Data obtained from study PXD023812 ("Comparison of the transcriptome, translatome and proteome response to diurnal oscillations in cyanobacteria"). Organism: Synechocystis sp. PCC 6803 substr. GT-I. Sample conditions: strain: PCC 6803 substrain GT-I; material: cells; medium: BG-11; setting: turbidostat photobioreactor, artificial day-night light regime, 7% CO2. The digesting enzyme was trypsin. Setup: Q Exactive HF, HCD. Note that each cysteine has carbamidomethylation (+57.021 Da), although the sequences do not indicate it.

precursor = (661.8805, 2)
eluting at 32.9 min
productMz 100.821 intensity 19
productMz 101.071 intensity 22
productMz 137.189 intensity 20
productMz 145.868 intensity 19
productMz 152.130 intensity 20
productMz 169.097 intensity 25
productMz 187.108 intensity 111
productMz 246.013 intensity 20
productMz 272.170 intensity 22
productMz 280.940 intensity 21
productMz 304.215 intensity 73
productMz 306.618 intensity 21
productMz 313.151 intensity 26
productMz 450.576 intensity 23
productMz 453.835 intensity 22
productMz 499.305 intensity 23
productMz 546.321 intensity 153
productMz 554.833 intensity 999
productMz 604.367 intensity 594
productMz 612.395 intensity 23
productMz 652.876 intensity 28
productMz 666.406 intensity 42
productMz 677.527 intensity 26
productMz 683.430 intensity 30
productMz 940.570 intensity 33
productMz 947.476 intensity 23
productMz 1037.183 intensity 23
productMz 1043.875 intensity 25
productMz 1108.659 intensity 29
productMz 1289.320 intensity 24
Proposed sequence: DVPAGSLAIARPR
Probability correct: 99%
Molecular formula: C57H99N19O17
Share of listed intensity explained: 84%
Bonds covered: 7 of 12
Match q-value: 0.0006
Species: Synechocystis sp.
Precursor neutral mass: 1321.746 Da
Annotated peaks:
272.170 → y(2)
499.305 → y(4)
612.395 → y(5)
683.430 → y(6)
940.570 → y(9)
1108.659 → y(11)
554.833 → y(11)^2
604.367 → y(12)^2
666.406 → y(6)-NH3
546.321 → y(11)-NH3^2
187.108 → a(2)
652.876 → precursor-H2O^2
169.097 → internal-PA
313.151 → internal-PAGS